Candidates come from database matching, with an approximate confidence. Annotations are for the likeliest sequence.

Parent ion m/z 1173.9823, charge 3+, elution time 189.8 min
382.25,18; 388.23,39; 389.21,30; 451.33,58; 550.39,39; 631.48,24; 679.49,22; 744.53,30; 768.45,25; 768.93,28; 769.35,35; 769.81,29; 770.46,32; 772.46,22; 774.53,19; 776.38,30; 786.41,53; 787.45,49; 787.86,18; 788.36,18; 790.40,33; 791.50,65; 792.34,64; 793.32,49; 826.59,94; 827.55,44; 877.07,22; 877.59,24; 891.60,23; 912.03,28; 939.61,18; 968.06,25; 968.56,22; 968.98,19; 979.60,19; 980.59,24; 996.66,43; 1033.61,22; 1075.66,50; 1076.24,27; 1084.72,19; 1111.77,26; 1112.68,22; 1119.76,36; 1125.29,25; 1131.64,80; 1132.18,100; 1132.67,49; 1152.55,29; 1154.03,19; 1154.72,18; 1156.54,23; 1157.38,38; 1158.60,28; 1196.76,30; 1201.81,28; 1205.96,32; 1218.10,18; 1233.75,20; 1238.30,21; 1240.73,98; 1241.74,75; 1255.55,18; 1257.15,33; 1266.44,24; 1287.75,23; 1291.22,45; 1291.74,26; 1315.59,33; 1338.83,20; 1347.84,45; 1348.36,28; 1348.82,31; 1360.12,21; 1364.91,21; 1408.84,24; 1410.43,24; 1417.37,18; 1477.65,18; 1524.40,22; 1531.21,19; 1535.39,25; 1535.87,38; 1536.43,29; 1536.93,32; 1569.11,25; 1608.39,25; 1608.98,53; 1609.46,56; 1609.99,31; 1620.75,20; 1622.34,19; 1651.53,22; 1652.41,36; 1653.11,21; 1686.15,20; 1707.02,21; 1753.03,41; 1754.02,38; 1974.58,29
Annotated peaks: {"451.33": "y1", "550.39": "y2", "679.49": "y3", "826.59": "y4", "939.61": "y5", "996.66": "y6", "1111.77": "y7", "1240.73": "y8", "1315.59": "y22++", "631.48": "b3", "744.53": "b4", "891.60": "b5", "1119.76": "b7", "1233.75": "b9", "1753.03": "b14", "877.07": "b14++", "1033.61": "b17++", "1291.22": "b22++", "1347.84": "b23++", "1535.39": "b26++", "979.60": "y6-NH3", "968.06": "b16-H2O++", "1131.64": "b19-H2O++", "1338.83": "b23-H2O++", "1112.68": "y7 isotope", "1241.74": "y8 isotope", "1754.02": "b14 isotope"}
Interpretation: [iTRAQ8plex]-NVLIFDLGGGTFDVSILTIEDGIFEVK[iTRAQ8plex]
Confidence: firm, 99%
Also possible: nothing close
Modifications: an iTRAQ 8-plex tag on the N-terminus and an iTRAQ 8-plex tag on K27
Molecular formula: C149[13C]14H259N35[15N]2O48
Share of listed intensity explained: 32%
Bonds covered: 15 of 26
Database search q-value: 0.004
Precursor neutral mass: 3518.925 Da
Order taken from the database: N1-L3, D6-L7, G10-V14, S15-L17, T18-I19

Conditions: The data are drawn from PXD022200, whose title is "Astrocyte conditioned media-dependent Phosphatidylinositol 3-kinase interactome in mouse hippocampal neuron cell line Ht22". The sample analysed here came from Mus musculus. Light formalin crosslinking, p85 PI3K immunoprecipitation, urea denaturation, TCEP/4-vinylpyridine, trypsin digest, iTRAQ 8plex, pooled; C18 pH 2 cleanup plus high-pH RP fractions; 260-min nano-LC C18, Orbitrap Fusion SPS-MS3 reporter quantification. Sample details: strain: Ht22; material: cells; extract: PI3K p85 immunoprecipitate; mixed channels: astrocyte conditioned media x3, cell-free media x3, blocking-peptide negative control. Proteins were cut into peptides with trypsin. Instrument: Orbitrap Fusion; fragmentation: CID. Fragment masses are of low resolution, good to about 0.5 m/z.